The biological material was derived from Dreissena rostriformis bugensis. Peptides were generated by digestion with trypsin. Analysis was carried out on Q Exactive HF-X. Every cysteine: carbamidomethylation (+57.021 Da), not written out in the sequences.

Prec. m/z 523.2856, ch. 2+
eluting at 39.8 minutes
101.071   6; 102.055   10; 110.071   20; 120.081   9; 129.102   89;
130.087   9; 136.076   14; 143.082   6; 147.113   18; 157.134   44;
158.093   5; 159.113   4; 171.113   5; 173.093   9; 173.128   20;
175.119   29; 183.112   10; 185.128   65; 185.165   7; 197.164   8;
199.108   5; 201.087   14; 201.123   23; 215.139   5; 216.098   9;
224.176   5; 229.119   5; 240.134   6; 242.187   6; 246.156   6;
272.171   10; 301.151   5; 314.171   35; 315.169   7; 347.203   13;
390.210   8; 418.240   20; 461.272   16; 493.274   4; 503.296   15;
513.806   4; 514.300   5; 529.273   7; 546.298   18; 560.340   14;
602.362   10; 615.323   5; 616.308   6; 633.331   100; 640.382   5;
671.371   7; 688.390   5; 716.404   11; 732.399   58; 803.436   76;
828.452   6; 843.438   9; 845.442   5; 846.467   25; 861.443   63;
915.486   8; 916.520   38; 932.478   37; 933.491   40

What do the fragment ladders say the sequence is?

The precursor, m/z 523.2856 with charge state 2+, has neutral mass 1044.557 Da.

y series from the C-terminal end, starting value H2O + H+ (19.018):
y1 175.119: +156.101 = R
y2 246.156: +71.037 = A
y3 347.203: +101.047 = T
y4 418.240: +71.037 = A
y5 546.298: +128.058 = Q
y6 633.331: +87.033 = S
y7 732.399: +99.068 = V
y8 861.443: +129.044 = E
y9 932.478: +71.035 = A
From the final y ion to the full peptide (MH+): 113.09 = L/I

b ladder (N-terminus first), start = proton (1.007):
b2 185.128: +184.121 = a gap that fits A + L/I (order open)
b3 314.171: +129.043 = E

LAEVSQATAR matches; calculated mass 1044.556 Da. The masses do not tell L from I, so that choice is not read from the ladders.

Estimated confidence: near certain
Assignments: 101.071 -> Q immonium, 102.055 -> E immonium, 157.134 -> a2, 158.093 -> y1-NH3, 173.093 -> AT internal, 175.119 -> y1, 185.128 -> b2, 201.087 -> AE internal, 201.123 -> EV-CO internal, 216.098 -> SQ internal, 229.119 -> EV internal, 246.156 -> y2, 301.151 -> QAT internal, 314.171 -> b3, 347.203 -> y3, 418.240 -> y4, 529.273 -> y5-NH3, 546.298 -> y5, 615.323 -> y6-H2O, 616.308 -> y6-NH3, 633.331 -> y6, 732.399 -> y7, 843.438 -> y8-H2O, 861.443 -> y8, 932.478 -> y9